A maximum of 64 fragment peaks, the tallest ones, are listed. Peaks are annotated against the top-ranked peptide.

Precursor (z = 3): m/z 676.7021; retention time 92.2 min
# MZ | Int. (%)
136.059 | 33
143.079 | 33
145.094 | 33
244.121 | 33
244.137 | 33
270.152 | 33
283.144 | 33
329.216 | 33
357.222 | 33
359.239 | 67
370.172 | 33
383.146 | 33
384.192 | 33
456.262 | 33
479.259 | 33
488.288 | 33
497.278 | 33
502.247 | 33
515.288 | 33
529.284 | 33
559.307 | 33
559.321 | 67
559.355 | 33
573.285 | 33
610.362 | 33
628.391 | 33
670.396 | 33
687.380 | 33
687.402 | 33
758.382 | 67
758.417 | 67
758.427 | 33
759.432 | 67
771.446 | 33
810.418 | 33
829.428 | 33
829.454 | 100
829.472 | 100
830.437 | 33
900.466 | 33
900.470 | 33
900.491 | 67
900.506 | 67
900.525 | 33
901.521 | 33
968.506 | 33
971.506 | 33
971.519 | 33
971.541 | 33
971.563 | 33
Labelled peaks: 359.239 y3, 488.288 y4, 515.288 b6, 559.321 y5, 610.362 b7-H2O, 687.380 y6, 758.417 y7, 829.454 y8, 900.491 y9, 968.506 b11-H2O
Proposed peptide: TAALSALEASAAAAAAQAEALR
P(correct): 0.90
Mods: none
Molecular formula: C85H146N26O31
Theoretical neutral mass: 2027.0647 Da
Matched intensity: 26%
From protein: Uncharacterized protein (CHLRE_06g255100v5, A0A2K3DMB8)
Taxon: Chlamydomonas reinhardtii
Precursor neutral mass: 2027.084 Da

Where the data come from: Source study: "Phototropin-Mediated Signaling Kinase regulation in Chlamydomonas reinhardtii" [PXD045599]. The sample was obtained from Chlamydomonas reinhardtii. Enzyme used for proteolysis: trypsin. The mass spectrometer was TripleTOF 5600.